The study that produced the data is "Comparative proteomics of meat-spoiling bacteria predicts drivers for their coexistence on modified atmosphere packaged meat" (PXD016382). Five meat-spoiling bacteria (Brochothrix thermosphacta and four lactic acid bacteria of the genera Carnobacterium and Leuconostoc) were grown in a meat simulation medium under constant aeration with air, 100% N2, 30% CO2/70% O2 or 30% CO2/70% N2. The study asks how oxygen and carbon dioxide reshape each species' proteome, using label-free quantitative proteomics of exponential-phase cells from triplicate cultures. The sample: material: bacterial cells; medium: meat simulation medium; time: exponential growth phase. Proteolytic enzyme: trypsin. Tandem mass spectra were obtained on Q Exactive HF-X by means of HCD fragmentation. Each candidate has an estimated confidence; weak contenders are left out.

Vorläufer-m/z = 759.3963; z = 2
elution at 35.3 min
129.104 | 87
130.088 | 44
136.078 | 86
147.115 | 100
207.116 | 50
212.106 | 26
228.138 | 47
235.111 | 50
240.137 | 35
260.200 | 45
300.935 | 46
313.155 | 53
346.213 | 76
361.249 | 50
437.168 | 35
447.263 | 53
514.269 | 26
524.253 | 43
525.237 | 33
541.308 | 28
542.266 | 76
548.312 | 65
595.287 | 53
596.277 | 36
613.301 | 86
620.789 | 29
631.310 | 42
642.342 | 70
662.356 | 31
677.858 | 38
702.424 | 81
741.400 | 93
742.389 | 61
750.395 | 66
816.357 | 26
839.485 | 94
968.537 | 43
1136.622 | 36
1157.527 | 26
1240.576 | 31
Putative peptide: YASDLEHGGQVTIK
Certainty: firm
Could also be: none
Theoretical neutral mass: 1516.7522 Da | Matched intensity: 54% | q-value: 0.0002 | Precursor neutral mass: 1516.778 Da
Peak annotations: y1 at 147.115, y8 at 839.485, y1-H2O at 129.104, imm(Y) at 136.078, y7 at 702.424, y12 2+ at 642.342, precursor-H2O 2+ at 750.395, b2 at 235.111, y3 at 361.249, a2 at 207.116, int QV at 228.138, y2 at 260.200, y1-NH3 at 130.088, y9 at 968.537, y13 2+ at 677.858, b4 at 437.168, b12-H2O at 1240.576, b12-H2O 2+ at 620.789, y10 2+ at 541.308, b7 at 816.357, b11 at 1157.527